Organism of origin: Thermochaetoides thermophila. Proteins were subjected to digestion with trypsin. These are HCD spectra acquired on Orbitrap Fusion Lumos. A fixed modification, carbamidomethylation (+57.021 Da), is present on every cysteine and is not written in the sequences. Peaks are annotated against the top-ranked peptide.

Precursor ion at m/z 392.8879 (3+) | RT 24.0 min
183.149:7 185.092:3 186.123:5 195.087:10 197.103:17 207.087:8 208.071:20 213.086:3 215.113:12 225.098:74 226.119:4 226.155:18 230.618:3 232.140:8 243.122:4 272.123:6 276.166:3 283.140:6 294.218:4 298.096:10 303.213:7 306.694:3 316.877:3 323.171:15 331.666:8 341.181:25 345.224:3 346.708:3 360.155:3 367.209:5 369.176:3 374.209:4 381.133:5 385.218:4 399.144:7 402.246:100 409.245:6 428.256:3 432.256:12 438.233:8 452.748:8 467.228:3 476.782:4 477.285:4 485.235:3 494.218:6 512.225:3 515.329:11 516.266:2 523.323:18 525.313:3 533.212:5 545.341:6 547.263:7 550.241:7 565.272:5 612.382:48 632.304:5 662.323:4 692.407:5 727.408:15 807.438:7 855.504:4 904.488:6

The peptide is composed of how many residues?
Peptide length = 11 residues.

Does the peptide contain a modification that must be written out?
None to report.

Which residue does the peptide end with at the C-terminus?
Residue: arginine (R).

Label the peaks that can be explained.
mz,ion
402.246,y4
225.098,b2
612.382,y6
341.181,PKD internal
226.155,PK internal
197.103,a2
727.408,y7
215.113,y2-17
515.329,y5
438.233,PKDP internal
331.666,b6^2
207.087,b2-18
232.140,y2
547.263,b5-18
283.140,b5^2
565.272,b5
385.218,y4-17
662.323,b6
855.504,y8
477.285,y9^2 isotope
476.782,y9^2
213.086,DP internal
345.224,y3
185.092,DP-28 internal
306.694,y6^2
428.256,y8^2

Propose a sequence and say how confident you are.
SHPKDPIGIGR
P(correct): 99%

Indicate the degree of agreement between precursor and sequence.
The deviation from the calculated m/z of 392.8876 is +0.6 ppm.

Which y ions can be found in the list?
y2, y3, y4, y5, y6, y7, y8 and y9.